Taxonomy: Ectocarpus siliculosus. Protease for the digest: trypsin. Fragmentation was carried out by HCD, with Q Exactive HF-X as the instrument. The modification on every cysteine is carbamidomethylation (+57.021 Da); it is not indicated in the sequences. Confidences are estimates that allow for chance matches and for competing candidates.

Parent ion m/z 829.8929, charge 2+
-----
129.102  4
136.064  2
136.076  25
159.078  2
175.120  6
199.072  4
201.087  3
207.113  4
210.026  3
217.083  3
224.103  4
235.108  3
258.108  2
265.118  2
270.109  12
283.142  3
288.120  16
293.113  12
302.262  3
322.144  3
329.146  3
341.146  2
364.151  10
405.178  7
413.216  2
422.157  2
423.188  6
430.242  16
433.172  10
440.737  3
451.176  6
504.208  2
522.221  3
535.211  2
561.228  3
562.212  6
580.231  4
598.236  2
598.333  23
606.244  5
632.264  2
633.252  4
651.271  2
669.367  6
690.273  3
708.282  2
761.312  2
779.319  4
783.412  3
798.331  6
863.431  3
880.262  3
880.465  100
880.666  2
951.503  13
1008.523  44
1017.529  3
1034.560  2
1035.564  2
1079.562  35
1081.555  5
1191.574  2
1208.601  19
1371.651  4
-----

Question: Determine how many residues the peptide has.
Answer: 17 residues.

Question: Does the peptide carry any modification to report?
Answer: The answer is no.

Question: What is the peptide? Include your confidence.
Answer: ESAYEAGAPNAPAPGTR
Estimated probability: 99%

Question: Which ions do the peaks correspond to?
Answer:
175.12 → y1
430.24 → y4
598.33 → y6
669.37 → y7
783.41 → y8
880.47 → y9
440.74 → y9++
951.50 → y10
1008.52 → y11
1079.56 → y12
1208.60 → y13
1371.65 → y14
217.08 → b2
288.12 → b3
451.18 → b4
580.23 → b5
651.27 → b6
708.28 → b7
779.32 → b8
413.22 → y4-NH3
863.43 → y9-NH3
1191.57 → y13-NH3
199.07 → b2-H2O
270.11 → b3-H2O
433.17 → b4-H2O
562.21 → b5-H2O
633.25 → b6-H2O
690.27 → b7-H2O
761.31 → b8-H2O
423.19 → a4
159.08 → int. SA
201.09 → int. EA
207.11 → int. AY-CO
235.11 → int. AY
258.11 → int. EAG
265.12 → int. YE-CO
283.14 → int. APN
293.11 → int. YE
329.15 → int. EAGA
364.15 → int. AYE
136.08 → imm Y

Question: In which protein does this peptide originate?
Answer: N-acetyltransferase domain-containing protein (Esi_0133_0004, D7FJC5), residues 169 to 185.

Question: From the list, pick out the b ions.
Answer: b2, b3, b4, b5, b6, b7 and b8.